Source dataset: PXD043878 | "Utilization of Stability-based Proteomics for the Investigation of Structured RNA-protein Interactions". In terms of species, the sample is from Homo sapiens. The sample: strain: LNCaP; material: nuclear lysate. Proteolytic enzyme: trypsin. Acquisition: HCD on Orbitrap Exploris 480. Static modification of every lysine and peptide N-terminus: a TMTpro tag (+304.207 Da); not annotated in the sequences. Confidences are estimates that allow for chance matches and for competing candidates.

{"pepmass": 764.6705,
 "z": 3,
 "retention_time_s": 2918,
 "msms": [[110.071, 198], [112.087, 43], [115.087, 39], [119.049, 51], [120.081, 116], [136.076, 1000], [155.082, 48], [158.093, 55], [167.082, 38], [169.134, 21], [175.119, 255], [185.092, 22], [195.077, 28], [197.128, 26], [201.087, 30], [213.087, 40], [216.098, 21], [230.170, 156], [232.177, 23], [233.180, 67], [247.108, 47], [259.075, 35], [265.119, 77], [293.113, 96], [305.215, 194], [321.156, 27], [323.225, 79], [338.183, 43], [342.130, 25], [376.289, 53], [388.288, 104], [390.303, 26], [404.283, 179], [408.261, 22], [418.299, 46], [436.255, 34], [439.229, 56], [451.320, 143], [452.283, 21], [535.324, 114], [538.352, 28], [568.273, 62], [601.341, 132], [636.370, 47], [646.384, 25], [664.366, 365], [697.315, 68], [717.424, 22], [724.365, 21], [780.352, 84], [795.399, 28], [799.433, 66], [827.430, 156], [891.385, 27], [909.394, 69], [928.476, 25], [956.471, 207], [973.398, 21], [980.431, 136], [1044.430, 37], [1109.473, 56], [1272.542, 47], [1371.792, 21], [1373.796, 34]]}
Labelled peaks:
| m/z | ion |
|---|---|
| 112.087 | immonium R-NH3 |
| 136.076 | immonium Y |
| 158.093 | y(1)-NH3 |
| 175.119 | y(1) |
| 201.087 | int. EA |
| 247.108 | int. TY-H2O |
| 265.119 | int. TY |
| 293.113 | int. EY |
| 305.215 | tag ion |
| 321.156 | y(2)-NH3 |
| 338.183 | y(2) |
| 376.289 | a(1) |
| 404.283 | b(1) |
| 439.229 | y(3) |
| 535.324 | b(2) |
| 568.273 | y(4) |
| 636.370 | a(3) |
| 664.366 | b(3) |
| 697.315 | y(5) |
| 780.352 | y(6)-CH4SO |
| 799.433 | a(4) |
| 827.430 | b(4) |
| 909.394 | y(7)-CH4SO |
| 928.476 | a(5) |
| 956.471 | b(5) |
| 973.398 | y(7) |
| 980.431 | y(8)-CH4SO |
| 1044.430 | y(8) |
| 1109.473 | y(9)-CH4SO |
| 1272.542 | y(10)-CH4SO |
Match: VMEYEYEAEM(ox)EETYR
Confidence: 0.99
Molecular formula: C93[13C]7H147N19[15N]2O36S2 | Matched intensity: 68% | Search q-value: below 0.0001 | From protein: YLP motif-containing protein 1 (YLPM1, P49750) | Protein positions: 1896-1910 | Species: Homo sapiens | Measured neutral mass: 2290.990 Da | Order not fixed by the main ion series: Y6-E7, E9-M10